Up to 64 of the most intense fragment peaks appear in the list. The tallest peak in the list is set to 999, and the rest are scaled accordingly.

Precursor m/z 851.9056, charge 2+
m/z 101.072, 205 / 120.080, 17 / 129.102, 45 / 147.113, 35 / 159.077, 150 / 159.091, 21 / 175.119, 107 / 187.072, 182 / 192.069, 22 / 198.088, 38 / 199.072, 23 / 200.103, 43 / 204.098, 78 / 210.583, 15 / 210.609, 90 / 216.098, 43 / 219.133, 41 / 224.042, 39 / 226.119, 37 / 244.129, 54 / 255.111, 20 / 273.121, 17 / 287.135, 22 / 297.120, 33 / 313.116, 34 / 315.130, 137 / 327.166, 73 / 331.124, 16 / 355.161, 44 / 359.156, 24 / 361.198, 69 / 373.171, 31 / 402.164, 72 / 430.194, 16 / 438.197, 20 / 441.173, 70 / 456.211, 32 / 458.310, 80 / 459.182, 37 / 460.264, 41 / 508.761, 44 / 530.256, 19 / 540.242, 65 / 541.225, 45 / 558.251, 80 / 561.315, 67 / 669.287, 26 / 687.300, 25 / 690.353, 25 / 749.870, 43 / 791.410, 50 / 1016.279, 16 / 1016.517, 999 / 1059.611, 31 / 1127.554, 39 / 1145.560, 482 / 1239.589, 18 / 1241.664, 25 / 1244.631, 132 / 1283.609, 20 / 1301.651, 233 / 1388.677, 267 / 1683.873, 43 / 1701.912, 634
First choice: DAQSGVEPQTETVWR (firm)
PTMs: none
Formula: C72H111N21O27
Monoisotopic mass: 1701.7958 Da
Error: +0.5 ppm
Explained intensity: 76%
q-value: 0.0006
Organism: Bacillus subtilis
Neutral mass: 1701.797 Da
Explained peaks:
y1 175.12
y2 361.20
y3 460.26
y4 561.32
y5 690.35
y6 791.41
y8 1016.52
y8²⁺ 508.76
y9 1145.56
y10 1244.63
y11 1301.65
y12 1388.68
b2 187.07
b3 315.13
b4 402.16
b5 459.18
b6 558.25
b7 687.30
y9-H2O 1127.55
y13-H2O²⁺ 749.87
b3-H2O 297.12
b5-H2O 441.17
b6-H2O 540.24
b6-NH3 541.23
b7-H2O 669.29
a2 159.08
a3 287.14
a6 530.26
int. QS-H2O 198.09
int. AQ 200.10
int. QS 216.10
int. PQ 226.12
int. SGV 244.13
int. QSG-H2O 255.11
int. QSG 273.12
int. PQT 327.17
int. EPQ 355.16
int. QTE 359.16
int. SGVE 373.17
int. EPQT 456.21
Q immonium 101.07
W immonium 159.09

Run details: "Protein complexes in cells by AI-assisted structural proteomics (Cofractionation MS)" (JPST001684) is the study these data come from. Biological source: Bacillus subtilis subsp. subtilis str. 168. Recorded for this sample: strain: 168. The digestion used trypsin. Acquisition was done on Q Exactive.